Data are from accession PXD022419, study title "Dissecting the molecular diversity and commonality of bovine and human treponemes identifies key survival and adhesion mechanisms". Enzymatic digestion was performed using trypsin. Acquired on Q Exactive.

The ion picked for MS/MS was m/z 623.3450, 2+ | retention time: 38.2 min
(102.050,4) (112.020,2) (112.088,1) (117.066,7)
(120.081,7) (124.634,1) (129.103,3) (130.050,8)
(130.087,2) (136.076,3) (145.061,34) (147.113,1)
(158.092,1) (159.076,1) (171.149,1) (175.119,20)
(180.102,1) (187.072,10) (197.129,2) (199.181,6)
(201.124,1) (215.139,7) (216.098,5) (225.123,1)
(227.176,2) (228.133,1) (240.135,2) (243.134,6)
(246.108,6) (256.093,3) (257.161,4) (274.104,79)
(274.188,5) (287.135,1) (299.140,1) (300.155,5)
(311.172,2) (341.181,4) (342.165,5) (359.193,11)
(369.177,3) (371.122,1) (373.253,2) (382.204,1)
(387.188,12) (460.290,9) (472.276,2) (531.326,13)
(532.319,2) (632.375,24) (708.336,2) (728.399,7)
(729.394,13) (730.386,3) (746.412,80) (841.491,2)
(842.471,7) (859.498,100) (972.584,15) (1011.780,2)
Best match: SGEILNTASVVR
ID confidence: 99%
Mods: none
Intensity explained: 89%
Backbone bonds with an ion: 10 of 11
Precursor neutral mass: 1244.675 Da
Order not shown by the fragments: S1-G2
Ion assignments:
- 112.088: Imm-R-NH3
- 117.066: a2
- 145.061: b2
- 158.092: y1-NH3
- 159.076: int AS
- 175.119: y1
- 187.072: int GE
- 199.181: int IL-CO
- 215.139: int EI-CO
- 216.098: int NT
- 225.123: int EI-H2O
- 227.176: int IL
- 228.133: int LN
- 243.134: int EI
- 246.108: a3
- 256.093: b3-H2O
- 257.161: y2-NH3
- 274.104: b3
- 274.188: y2
- 287.135: int NTA
- 300.155: int GEI
- 359.193: a4
- 369.177: b4-H2O
- 373.253: y3
- 387.188: b4
- 460.290: y4
- 531.326: y5
- 632.375: y6
- 728.399: y7-H2O
- 729.394: y7-NH3
- 746.412: y7
- 841.491: y8-H2O
- 842.471: y8-NH3
- 859.498: y8
- 972.584: y9